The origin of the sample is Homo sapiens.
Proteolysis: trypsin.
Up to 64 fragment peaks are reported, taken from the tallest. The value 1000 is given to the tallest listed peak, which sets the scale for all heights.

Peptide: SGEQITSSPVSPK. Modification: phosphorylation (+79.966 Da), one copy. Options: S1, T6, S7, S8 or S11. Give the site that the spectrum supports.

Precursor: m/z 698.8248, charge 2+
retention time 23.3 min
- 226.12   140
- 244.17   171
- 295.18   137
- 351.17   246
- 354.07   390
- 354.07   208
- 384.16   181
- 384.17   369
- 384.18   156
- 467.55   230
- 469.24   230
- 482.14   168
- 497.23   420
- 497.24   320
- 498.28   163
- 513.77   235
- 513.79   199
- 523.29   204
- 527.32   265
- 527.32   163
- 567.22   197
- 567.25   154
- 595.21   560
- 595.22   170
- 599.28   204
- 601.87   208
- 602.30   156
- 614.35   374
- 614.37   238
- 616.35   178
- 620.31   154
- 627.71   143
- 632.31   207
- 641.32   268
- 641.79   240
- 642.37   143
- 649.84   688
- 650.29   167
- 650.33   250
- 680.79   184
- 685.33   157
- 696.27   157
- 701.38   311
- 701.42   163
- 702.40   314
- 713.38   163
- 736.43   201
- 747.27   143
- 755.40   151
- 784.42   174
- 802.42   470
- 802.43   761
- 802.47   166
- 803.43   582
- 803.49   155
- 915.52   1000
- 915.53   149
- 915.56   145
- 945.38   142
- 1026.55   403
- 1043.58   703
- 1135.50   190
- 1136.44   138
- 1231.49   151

The peptide is S(ph)GEQITSSPVSPK; the site is S1. Ion evidence (y8 at 802.43, y9 at 915.52 and y10 at 1043.58) fits S1, not T6. Looking at y8 at 802.43, y9 at 915.52 and y10 at 1043.58, the match is with S1, not with S7. There is a fit between y8 at 802.43, y9 at 915.52 and y10 at 1043.58 and S1, and none between y8 at 802.43, y9 at 915.52 and y10 at 1043.58 and S8.

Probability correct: 99%
Interpreted peaks:
244.17,y2
527.32,y5
614.35,y6
701.38,y7
802.43,y8
915.52,y9
1043.58,y10
354.07,b3
595.21,b5
696.27,b6
784.42,y8-H2O
1026.55,y10-NH3
513.77,y10-NH3++
384.16,b4-H3PO4
497.23,b5-H3PO4
685.33,b7-H3PO4
1136.44,b11-NH3
567.22,a5
649.84,parent-H3PO4++